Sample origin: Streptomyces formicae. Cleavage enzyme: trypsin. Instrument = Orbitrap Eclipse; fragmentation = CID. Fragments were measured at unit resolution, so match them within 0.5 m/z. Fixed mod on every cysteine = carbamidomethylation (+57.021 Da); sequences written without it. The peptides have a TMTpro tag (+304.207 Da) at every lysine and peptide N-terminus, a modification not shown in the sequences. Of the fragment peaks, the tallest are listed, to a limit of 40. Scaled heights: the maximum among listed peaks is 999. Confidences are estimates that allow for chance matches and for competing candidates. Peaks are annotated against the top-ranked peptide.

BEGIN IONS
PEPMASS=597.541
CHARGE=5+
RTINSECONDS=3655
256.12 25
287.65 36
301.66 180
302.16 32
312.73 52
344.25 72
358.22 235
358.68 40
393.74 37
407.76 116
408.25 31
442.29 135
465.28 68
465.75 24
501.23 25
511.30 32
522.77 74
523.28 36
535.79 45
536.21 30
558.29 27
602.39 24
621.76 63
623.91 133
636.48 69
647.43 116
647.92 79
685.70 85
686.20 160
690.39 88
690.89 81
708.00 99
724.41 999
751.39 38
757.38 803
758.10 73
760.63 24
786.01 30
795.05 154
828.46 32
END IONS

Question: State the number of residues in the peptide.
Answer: Peptide length = 22 residues.

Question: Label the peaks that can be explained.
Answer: y5+ 501.23; y13++ 690.39; y15+++ +GK 623.91; y19+++ 757.38; y20+++ +L 795.05; b1+ +H 442.29; b2+ +C 602.39; b2++ 301.66; b3++ +L 358.22; b4++ +V 407.76; b6++ +DD 522.77; b7++ +A 558.29; b13+++ or y17+++ 685.70; y7-H2O+ or y18+++ 724.41

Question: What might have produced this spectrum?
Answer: HCLVDDAGKPVRPTSLQVAVGR
How sure: high
Next best: none found

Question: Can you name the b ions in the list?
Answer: b1, b2, b3, b4, b6 and b7.

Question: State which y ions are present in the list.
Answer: y5, y13, y15, y19 and y20.